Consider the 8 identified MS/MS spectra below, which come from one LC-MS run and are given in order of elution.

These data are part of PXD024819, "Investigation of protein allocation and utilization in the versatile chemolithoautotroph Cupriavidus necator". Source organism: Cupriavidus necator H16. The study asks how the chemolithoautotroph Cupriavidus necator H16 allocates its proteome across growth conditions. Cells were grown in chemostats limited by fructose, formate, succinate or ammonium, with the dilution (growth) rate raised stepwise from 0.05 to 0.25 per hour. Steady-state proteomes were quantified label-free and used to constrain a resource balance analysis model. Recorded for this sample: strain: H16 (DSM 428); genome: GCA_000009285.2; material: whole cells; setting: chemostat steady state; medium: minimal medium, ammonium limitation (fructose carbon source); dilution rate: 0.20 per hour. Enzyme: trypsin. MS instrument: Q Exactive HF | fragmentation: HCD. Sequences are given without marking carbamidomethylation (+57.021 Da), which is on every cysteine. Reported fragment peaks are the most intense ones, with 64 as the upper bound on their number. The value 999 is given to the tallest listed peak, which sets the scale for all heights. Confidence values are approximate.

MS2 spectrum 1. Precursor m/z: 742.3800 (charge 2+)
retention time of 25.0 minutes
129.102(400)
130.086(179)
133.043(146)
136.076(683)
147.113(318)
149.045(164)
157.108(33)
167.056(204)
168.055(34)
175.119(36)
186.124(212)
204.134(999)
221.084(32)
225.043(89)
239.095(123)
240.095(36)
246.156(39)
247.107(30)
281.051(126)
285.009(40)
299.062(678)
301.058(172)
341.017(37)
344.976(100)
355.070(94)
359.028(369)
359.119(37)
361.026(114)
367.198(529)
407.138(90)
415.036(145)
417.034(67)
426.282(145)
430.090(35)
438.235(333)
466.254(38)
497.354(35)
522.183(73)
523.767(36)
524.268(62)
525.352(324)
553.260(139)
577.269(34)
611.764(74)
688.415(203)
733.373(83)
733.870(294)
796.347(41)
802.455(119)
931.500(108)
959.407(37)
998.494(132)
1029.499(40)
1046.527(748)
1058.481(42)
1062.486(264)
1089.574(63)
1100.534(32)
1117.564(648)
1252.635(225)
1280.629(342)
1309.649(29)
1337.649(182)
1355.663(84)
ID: RVAVVYNEDAYGK, 99%
Peak annotations: y1-H2O 129.102, y1-NH3 130.086, immonium Y 136.076, y1 147.113, y2-H2O 186.124, y2 204.134, internal NED 359.119, y3 367.198, b4 426.282, y4 438.235, b8++ 466.254, a5 497.354, internal YNED 522.183, b9++ 523.767, b5 525.352, y5 553.260, b6 688.415, precursor-H2O++ 733.373, precursor-NH3++ 733.870, y7 796.347, b7 802.455, b8 931.500, y8 959.407, b9-NH3 1029.499, b9 1046.527, y9 1058.481, a10 1089.574, b10-NH3 1100.534, b10 1117.564, a11 1252.635, b11 1280.629, y12-H2O 1309.649, b12 1337.649

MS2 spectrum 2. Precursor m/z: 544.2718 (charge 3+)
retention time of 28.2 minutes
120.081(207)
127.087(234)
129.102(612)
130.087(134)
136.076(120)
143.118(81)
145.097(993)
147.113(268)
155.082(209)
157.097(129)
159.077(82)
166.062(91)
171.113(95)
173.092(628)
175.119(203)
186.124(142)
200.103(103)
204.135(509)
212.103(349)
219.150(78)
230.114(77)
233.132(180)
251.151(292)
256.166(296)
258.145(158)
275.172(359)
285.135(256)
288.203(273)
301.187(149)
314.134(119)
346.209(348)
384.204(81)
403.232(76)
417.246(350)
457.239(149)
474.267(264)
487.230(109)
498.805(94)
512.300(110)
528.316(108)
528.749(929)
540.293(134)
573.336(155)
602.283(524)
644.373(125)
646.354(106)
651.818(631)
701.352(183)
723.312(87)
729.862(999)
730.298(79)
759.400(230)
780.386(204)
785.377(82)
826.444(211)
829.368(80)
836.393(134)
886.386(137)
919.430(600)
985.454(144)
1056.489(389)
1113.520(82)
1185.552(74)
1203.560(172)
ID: ATGVVFHCDAVQAAGK, 99%
Peak annotations: immonium F 120.081, y1-H2O 129.102, y1-NH3 130.087, internal AV-CO 143.118, a2 145.097, y1 147.113, b2-H2O 155.082, internal GV 157.097, internal TG 159.077, internal AV 171.113, b2 173.092, y2-H2O 186.124, internal QA 200.103, y2 204.135, b3-H2O 212.103, b3 230.114, internal GVV 256.166, y3-NH3 258.145, y3 275.172, internal FH 285.135, y4 346.209, internal VFH 384.204, internal GVVF 403.232, y5-NH3 457.239, y5 474.267, y10++ 528.749, y6 573.336, y11++ 602.283, y7 644.373, y12++ 651.818, y13++ 701.352, y14++ 729.862, y8 759.400, y15++ 780.386, y9 919.430, y10 1056.489, y11-H2O 1185.552, y11 1203.560

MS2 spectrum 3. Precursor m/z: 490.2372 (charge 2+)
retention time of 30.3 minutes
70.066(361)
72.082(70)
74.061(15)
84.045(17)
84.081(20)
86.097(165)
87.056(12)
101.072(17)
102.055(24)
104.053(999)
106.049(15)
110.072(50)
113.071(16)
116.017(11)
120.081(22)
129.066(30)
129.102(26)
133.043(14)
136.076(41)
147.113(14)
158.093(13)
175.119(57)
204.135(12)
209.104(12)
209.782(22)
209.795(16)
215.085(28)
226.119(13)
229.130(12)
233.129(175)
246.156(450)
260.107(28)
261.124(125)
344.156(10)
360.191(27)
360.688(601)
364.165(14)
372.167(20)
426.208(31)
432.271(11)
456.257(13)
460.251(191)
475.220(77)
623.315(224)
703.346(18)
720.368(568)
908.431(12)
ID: AGMPYVDAR, 99%
Peak annotations: immonium P 70.066, immonium V 72.082, a2 101.072, immonium M 104.053, b2 129.066, immonium Y 136.076, y1-NH3 158.093, y1 175.119, y2-NH3 229.130, internal PY-CO 233.129, y2 246.156, b3 260.107, internal PY 261.124, y3-NH3 344.156, internal PYV 360.191, y6++ 360.688, y7++ 426.208, y4 460.251, internal PYVD 475.220, y5 623.315, y6-NH3 703.346, y6 720.368, y8 908.431

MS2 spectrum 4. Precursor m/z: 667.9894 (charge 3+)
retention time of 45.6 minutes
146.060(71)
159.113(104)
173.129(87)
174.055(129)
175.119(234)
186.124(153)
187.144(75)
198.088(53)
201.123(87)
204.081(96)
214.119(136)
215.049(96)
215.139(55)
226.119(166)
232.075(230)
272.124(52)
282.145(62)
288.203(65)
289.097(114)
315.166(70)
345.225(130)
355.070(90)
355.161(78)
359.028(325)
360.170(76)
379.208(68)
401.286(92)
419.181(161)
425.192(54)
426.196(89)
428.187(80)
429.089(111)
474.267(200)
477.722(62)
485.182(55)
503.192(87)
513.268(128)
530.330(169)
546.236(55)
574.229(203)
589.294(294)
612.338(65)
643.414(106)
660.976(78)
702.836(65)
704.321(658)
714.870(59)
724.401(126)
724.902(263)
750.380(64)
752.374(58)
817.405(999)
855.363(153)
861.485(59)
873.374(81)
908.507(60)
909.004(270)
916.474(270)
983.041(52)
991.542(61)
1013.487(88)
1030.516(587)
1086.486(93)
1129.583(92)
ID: ACGVDAPTTVNVLDDEGIR, 99%
Peak annotations: internal TV-CO 173.129, y1 175.119, internal VN-CO 186.124, internal TV 201.123, a2 204.081, internal VN 214.119, b2 232.075, internal GVD 272.124, y2 288.203, b3 289.097, internal TVN 315.166, y3 345.225, y4 474.267, b5-H2O 485.182, b5 503.192, internal PTTVN 513.268, a6 546.236, b6 574.229, y5 589.294, internal PTTVNV 612.338, y6 704.321, y13++ 714.870, y7 817.405, b9-H2O 855.363, b9 873.374, y8 916.474, y9-NH3 1013.487, y9 1030.516, b11 1086.486, y10 1129.583

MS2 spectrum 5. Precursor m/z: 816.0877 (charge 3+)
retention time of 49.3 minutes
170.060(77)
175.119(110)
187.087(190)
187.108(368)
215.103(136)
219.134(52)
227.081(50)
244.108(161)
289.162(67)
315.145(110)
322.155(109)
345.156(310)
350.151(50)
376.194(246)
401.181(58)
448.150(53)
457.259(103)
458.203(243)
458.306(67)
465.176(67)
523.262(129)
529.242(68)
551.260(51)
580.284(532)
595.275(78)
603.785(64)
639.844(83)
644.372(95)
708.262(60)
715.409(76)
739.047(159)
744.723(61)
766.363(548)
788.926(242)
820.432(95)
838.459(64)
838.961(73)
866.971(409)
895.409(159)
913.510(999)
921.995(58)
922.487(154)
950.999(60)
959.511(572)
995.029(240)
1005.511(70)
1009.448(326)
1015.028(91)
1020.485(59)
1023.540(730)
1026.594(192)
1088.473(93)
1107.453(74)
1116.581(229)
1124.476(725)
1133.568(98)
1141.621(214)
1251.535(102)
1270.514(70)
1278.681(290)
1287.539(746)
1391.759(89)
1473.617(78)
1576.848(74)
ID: DVWGAGQGVGQIHDIPTAGEIVAR, 99%
Peak annotations: y1 175.119, a2 187.108, b2 215.103, internal WG 244.108, internal WGA 315.145, b3 401.181, y9++ 457.259, b4 458.203, y4 458.306, b5 529.242, y12++ 639.844, y6 644.372, y7 715.409, y22+++ 744.723, y15++ 788.926, y16++ 838.459, y16++ isotope 838.961, y17++ 866.971, y9 913.510, y18-H2O++ 921.995, y18-NH3++ 922.487, y19-NH3++ 950.999, y19++ 959.511, y20++ 995.029, y21-NH3++ 1015.028, y21++ 1023.540, y10 1026.594, y22++ 1116.581, y11 1141.621, y12 1278.681, y13 1391.759, y15 1576.848

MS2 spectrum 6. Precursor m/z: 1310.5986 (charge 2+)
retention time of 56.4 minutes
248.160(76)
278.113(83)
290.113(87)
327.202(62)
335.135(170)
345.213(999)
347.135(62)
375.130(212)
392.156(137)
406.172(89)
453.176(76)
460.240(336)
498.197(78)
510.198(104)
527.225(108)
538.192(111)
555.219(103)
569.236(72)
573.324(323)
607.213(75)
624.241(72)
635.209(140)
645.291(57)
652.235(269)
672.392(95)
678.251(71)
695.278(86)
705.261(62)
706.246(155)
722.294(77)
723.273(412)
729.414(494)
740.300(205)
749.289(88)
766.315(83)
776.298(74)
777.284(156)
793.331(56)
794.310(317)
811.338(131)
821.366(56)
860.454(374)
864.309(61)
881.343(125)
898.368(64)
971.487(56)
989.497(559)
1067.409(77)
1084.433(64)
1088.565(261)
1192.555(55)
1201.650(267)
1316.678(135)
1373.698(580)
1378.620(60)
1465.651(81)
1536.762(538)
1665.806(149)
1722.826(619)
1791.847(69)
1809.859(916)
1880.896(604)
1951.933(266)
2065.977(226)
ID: GNYGYNAASGEYGDLVEMGVLDPTK, 99%
Peak annotations: y2 248.160, internal NY 278.113, y3-H2O 327.202, b3 335.135, y3 345.213, b4-NH3 375.130, b4 392.156, internal GYNA 406.172, y4 460.240, internal NYGY 498.197, a5 527.225, b5-NH3 538.192, b5 555.219, y5 573.324, b6-NH3 652.235, y6 672.392, b7-H2O 722.294, b7-NH3 723.273, y7 729.414, b7 740.300, b8-H2O 793.331, b8-NH3 794.310, b8 811.338, y8 860.454, b9-NH3 881.343, b9 898.368, y9-H2O 971.487, y9 989.497, b11-NH3 1067.409, b11 1084.433, y10 1088.565, y11 1201.650, y12 1316.678, y13 1373.698, y14 1536.762, y15 1665.806, y16 1722.826, y17-H2O 1791.847, y17 1809.859, y18 1880.896, y19 1951.933, y20 2065.977

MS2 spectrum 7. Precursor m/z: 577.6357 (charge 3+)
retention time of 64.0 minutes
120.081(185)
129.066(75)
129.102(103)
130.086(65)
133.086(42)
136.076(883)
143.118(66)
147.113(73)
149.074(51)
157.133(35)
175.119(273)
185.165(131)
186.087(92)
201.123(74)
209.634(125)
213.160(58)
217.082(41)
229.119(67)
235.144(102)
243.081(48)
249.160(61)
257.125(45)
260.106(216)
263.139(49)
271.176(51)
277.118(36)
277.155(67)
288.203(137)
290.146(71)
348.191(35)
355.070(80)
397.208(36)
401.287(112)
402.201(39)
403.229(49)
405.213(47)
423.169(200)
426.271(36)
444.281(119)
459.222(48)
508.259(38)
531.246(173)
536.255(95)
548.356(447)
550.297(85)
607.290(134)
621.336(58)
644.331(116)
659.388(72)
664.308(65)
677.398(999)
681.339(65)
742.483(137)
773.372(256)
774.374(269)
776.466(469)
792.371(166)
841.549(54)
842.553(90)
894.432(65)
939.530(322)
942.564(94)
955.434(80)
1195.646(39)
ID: MQYLAGQYVEFLLR, 99%
Peak annotations: immonium F 120.081, internal AG 129.066, immonium Y 136.076, y1 175.119, internal GQ 186.087, internal VE-CO 201.123, internal VE 229.119, internal YV-CO 235.144, b2-NH3 243.081, internal YL-CO 249.160, internal AGQ 257.125, b2 260.106, internal YV 263.139, y2-NH3 271.176, internal EF 277.118, internal YL 277.155, y2 288.203, internal YLA 348.191, y3 401.287, internal QYL 405.213, b3 423.169, a4 508.259, b4 536.255, y4 548.356, b5 607.290, y5-H2O 659.388, b6 664.308, y5 677.398, y6 776.466, b7 792.371, y7 939.530, b8 955.434, y10 1195.646

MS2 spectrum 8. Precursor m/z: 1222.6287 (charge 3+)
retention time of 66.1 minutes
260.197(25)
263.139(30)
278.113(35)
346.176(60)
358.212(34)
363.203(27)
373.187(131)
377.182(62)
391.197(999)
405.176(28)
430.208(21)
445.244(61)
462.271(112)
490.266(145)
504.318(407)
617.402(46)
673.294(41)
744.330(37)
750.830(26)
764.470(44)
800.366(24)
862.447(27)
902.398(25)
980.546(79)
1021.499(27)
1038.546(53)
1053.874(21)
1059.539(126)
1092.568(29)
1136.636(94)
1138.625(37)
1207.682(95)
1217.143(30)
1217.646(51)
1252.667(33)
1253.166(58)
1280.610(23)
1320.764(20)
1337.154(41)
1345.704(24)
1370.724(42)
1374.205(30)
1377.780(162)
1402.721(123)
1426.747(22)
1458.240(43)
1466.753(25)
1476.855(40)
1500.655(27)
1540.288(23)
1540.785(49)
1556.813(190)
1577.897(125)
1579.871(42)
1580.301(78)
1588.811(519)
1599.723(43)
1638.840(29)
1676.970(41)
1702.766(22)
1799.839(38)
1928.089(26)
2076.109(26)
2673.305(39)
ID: INYVPFQGGGEASASIM(+15.99)GGHVTVGIAGVSEFLPFIK, 99%
Peak annotations: y2 260.197, internal YV 263.139, internal NY 278.113, internal FLP 358.212, a3 363.203, b3-H2O 373.187, internal NYV 377.182, b3 391.197, internal PFQG 430.208, a4 462.271, b4 490.266, y4 504.318, y5 617.402, y6 764.470, b7 862.447, y8 980.546, y33+++ 1092.568, y10 1136.636, y11 1207.682, y24++ 1217.143, y24++ isotope 1217.646, y25++ 1252.667, y25++ isotope 1253.166, y12 1320.764, y27++ 1345.704, y29-CH4SO++ 1370.724, y28++ 1374.205, y13 1377.780, y29++ 1402.721, y30-NH3++ 1458.240, y30++ 1466.753, y14 1476.855, y31++ 1540.288, y31++ isotope 1540.785, y32-CH4SO++ 1556.813, y15 1577.897, y32-NH3++ 1580.301, y32++ 1588.811, y16 1676.970, y19 1928.089